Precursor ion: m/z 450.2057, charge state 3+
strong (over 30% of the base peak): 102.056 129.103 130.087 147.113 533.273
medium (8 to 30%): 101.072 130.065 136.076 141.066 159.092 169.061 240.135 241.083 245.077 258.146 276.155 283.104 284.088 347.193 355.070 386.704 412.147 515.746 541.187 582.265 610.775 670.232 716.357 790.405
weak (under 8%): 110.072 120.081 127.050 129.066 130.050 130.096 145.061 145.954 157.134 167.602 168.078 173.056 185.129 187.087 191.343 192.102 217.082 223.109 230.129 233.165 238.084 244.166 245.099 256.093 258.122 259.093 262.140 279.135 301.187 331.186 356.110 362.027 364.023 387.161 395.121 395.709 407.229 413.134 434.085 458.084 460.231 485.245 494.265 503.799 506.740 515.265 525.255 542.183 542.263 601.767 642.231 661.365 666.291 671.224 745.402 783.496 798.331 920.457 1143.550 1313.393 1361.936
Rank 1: QGDEEEKWAEK (99%)
PTMs: none | Molecular formula: C57H85N15O23 | Precursor error: +0.7 ppm | Intensity explained: 72% | Backbone bonds with an ion: 9 of 10 | Observed mass: 1347.595 Da
Identified fragments: 147.113 y1, 276.155 y2, 347.193 y3, 533.273 y4, 661.365 y5, 331.186 y5²⁺, 790.405 y6, 395.709 y6²⁺, 460.231 y7²⁺, 582.265 y9²⁺, 610.775 y10²⁺, 129.103 y1-H2O, 130.087 y1-NH3, 258.146 y2-H2O, 515.265 y4-H2O, 386.704 y6-H2O²⁺, 515.746 y8-H2O²⁺, 601.767 y10-H2O²⁺, 168.078 b2-H2O, 169.061 b2-NH3, 283.104 b3-H2O, 284.088 b3-NH3, 412.147 b4-H2O, 413.134 b4-NH3, 541.187 b5-H2O, 670.232 b6-H2O, 798.331 b7-H2O, 101.072 a1, 145.061 int. GD-CO, 173.056 int. GD, 217.082 int. DE-CO, 230.129 int. WA-CO, 241.083 int. EE-H2O, 245.077 int. DE, 258.122 int. WA, 259.093 int. EE, 102.056 immonium E, 159.092 immonium W

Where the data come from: In terms of species, the sample is from Homo sapiens. Sample conditions: material: cell line. The proteins were cleaved with trypsin. Peptides were fragmented with HCD.